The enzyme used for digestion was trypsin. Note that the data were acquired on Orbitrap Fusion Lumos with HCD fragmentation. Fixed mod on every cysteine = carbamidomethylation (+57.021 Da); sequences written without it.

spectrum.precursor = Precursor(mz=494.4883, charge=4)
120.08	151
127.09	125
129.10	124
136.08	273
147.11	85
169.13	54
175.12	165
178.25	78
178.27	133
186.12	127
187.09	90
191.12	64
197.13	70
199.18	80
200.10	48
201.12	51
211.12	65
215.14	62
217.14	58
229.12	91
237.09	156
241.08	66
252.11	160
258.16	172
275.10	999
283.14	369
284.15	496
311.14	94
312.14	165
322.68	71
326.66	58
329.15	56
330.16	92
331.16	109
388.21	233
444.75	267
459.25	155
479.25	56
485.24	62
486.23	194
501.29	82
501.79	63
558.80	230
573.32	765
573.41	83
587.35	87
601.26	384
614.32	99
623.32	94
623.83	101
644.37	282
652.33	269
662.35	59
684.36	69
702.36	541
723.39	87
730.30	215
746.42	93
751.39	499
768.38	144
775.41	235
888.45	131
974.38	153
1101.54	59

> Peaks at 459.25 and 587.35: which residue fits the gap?
With a residue mass of 128.09, lysine (K) matches the gap of 128.10.

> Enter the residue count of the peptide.
16 residues in total.

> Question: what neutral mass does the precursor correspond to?
1973.924 Da, from (m/z − 1.00728) × 4.

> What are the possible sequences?
#1 AREEDEEDLLMGKFHR - 99%

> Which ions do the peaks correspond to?
120.08 F immonium; 175.12 y1; 211.12 b2-NH3; 322.68 y5(2+); 388.21 y6(2+); 444.75 y7(2+); 459.25 y3; 486.23 b4; 501.29 y8(2+); 558.80 y9(2+); 587.35 y4; 601.26 b5; 614.32 y10-H2O(2+); 623.32 y10(2+); 644.37 y5; 730.30 b6; 775.41 y6; 974.38 b8

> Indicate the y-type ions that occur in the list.
y1, y3, y4, y5, y6, y7, y8, y9 and y10.

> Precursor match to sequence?
We calculate m/z 494.4889, so the error is -1.2 ppm.

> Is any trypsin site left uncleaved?
Count: 2. Location: after R2 and K13.

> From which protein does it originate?
Calreticulin-3 (Calr3, Q9D9Q6), residues 352 to 367.